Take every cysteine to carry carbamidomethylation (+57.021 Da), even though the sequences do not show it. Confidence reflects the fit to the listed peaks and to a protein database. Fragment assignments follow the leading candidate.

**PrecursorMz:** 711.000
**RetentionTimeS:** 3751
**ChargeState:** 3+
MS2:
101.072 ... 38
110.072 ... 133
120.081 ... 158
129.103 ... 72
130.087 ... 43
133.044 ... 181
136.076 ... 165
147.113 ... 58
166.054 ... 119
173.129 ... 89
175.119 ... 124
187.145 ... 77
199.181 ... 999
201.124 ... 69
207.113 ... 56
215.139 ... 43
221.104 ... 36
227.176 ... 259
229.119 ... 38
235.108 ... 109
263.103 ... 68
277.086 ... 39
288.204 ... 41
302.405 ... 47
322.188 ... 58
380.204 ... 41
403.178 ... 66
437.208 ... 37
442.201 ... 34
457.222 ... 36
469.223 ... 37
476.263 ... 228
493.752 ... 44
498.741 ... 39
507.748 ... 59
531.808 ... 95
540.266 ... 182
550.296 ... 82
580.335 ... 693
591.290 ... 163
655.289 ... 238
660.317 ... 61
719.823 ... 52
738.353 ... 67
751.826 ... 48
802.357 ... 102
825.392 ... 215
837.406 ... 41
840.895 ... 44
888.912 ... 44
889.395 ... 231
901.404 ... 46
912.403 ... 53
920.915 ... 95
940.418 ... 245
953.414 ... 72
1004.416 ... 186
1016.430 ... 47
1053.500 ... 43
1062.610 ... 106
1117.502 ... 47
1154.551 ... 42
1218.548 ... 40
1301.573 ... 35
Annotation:
  175.119 y1
  322.188 y2
  469.223 y3
  540.266 y4
  655.289 y5
  802.357 y6
  889.395 y7
  1004.416 y8
  1117.502 y9
  1218.548 y10
  751.826 y12^2
  227.176 b2
  457.222 b6^2
  507.748 b7^2
  476.263 y4-64
  591.290 y5-64
  825.392 y7-64
  940.418 y8-64
  1053.500 y9-64
  1154.551 y10-64
  719.823 y12-64^2
  498.741 b7-18^2
  199.181 a2
  187.145 int. TL-28
  201.124 int. LD-28
  207.113 int. SF-28
  215.139 int. TL
  229.119 int. LD
  235.108 int. SF
  263.103 int. FD
  380.204 int. K(gg)H
  403.178 int. CK(gg)
  110.072 imm. H
  120.081 imm. F
  133.044 imm. C(cam)
Sequence: LLCK(gg)HM(ox)TLDSFDAM(ox)FR [99%]
Modifications: a diglycine remnant of ubiquitin on K4, oxidation on M6 and oxidation on M14
Elemental formula: C91H143N25O28S3
Calculated monoisotopic mass: 2129.9697 Da
Explained intensity: 66%
Backbone bonds with an ion: 12 of 15
Organism: Homo sapiens
Measured neutral mass: 2129.978 Da
Residues the ladder does not order: C3-K4, H5-M6

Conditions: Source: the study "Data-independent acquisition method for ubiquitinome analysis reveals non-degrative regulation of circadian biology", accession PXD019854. Taxonomy: Homo sapiens. Recorded for this sample: strain: U2OS; material: cells; treatment: MG132 (proteasome inhibitor); dose: 10 µM; time: 4 h; medium: DMEM with 10% fetal bovine serum; extract: diGly (K-ε-GG) antibody enrichment; fraction: pool P2. Digestion of the proteins employed trypsin. MS2 spectra: HCD, acquired on Q Exactive.